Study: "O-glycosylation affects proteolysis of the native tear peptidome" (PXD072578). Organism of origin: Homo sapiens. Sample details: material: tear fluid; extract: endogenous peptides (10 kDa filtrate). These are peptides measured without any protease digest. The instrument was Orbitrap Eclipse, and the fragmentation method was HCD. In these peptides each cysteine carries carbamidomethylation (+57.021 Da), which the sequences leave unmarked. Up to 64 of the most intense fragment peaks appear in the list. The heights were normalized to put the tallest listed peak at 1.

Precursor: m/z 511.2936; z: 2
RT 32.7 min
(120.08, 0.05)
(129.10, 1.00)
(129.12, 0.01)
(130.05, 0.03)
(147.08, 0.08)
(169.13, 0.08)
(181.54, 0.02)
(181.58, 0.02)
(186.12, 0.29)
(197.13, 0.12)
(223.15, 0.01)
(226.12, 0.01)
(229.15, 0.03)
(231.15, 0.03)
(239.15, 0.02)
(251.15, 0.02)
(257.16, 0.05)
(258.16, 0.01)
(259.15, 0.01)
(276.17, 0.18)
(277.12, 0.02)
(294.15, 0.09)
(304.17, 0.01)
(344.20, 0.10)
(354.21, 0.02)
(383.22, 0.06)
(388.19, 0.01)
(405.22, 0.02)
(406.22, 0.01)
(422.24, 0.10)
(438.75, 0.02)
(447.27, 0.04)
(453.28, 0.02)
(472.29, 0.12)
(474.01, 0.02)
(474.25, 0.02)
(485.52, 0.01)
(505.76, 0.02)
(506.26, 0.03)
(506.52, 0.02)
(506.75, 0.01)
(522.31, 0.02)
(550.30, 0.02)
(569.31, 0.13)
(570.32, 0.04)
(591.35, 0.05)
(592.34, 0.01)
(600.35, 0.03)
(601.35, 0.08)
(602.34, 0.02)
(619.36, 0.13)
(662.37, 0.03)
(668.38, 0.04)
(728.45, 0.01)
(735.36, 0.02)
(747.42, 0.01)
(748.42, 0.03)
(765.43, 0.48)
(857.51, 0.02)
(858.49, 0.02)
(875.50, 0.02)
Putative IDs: {"AGKPVFKFQ": "firm, 99%"}
Molecular formula: C50H76N12O11
Calculated mass: 1020.5757 Da
Precursor error: -2.9 ppm
Taxon: Homo sapiens
Precursor neutral mass: 1020.573 Da
Fragment matches:
147.08,y1
294.15,y2
422.24,y3
569.31,y4
668.38,y5
765.43,y6
383.22,y6^2
447.27,y7^2
257.16,b3
354.21,b4
453.28,b5
600.35,b6
728.45,b7
875.50,b8
130.05,y1-NH3
277.12,y2-NH3
438.75,y7-NH3^2
239.15,b3-H2O
857.51,b8-H2O
858.49,b8-NH3
344.20,int PVF
472.29,int KPVF
522.31,int VFKF
619.36,int PVFKF
120.08,imm(F)